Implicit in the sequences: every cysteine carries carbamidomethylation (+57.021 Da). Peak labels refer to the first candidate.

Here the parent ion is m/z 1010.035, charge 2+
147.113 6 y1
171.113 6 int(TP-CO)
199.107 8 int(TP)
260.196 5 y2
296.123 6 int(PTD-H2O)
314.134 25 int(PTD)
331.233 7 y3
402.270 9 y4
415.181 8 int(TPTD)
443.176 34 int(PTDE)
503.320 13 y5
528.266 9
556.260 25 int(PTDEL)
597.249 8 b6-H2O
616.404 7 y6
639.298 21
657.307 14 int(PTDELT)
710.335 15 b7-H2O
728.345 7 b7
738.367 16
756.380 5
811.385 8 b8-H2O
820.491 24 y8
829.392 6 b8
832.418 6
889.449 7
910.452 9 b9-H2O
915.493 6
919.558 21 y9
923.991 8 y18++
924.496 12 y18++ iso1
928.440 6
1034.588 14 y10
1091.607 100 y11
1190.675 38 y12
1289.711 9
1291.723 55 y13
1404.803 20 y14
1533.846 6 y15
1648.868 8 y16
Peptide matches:
#1 ATPTDELTVGDVGFLTAAIK - 99%
Mods: none | Bonds covered: 16 of 19 | Order not fixed by the main ion series: A1-T2, P3-T4, G13-F14

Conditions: The origin of the sample is Bacillus atrophaeus ATCC 9372. Shotgun proteomics was used to catalogue the proteome of Bacillus atrophaeus spores, a biological indicator used to test decontamination procedures. Four spore protein samples were analysed. Digestion enzyme: trypsin. Instrument | Q Exactive HF.